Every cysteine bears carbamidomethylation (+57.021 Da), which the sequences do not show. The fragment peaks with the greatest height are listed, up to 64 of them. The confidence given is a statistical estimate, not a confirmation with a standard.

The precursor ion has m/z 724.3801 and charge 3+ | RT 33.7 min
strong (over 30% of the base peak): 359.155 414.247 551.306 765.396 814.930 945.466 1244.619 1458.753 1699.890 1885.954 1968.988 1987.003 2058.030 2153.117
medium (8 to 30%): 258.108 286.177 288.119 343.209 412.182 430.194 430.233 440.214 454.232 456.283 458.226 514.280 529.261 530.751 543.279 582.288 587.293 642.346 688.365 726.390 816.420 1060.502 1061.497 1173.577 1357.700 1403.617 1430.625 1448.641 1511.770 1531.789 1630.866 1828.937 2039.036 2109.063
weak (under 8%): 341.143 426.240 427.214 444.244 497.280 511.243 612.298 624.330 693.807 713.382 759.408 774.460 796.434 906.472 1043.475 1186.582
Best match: IATGEAVATLAIDEGAHHAPAR
Chance of being right: 99%
Also possible: none close
Theoretical neutral mass: 2170.1131 Da
Intensity explained: 73%
Backbone bonds with an ion: 18 of 21
Measured neutral mass: 2170.118 Da
Explained peaks: 258.108 [internal-GEA], 286.177 [b3+], 288.119 [internal-TGE], 343.209 [y3+], 359.155 [internal-ATGE], 414.247 [y4+], 454.232 [b5-H2O+], 530.751 [y10++], 543.279 [b6+], 551.306 [y5+], 587.293 [y11++], 624.330 [b7-H2O+], 642.346 [b7+], 688.365 [y6+], 713.382 [b8+], 759.408 [y7+], 765.396 [y15++], 814.930 [y16++], 816.420 [y8+], 945.466 [y9+], 1043.475 [y10-NH3+], 1060.502 [y10+], 1061.497 [y10+ iso1], 1173.577 [y11+], 1244.619 [y12+], 1357.700 [y13+], 1458.753 [y14+], 1511.770 [y15-H2O+], 1699.890 [y17+], 1828.937 [b19+], 1885.954 [y19+], 1968.988 [y20-H2O+], 1987.003 [y20+], 2058.030 [y21+]

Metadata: Sample species: Caulobacter vibrioides NA1000. Proteolysis: trypsin. Measurements were performed with timsTOF Pro as the instrument.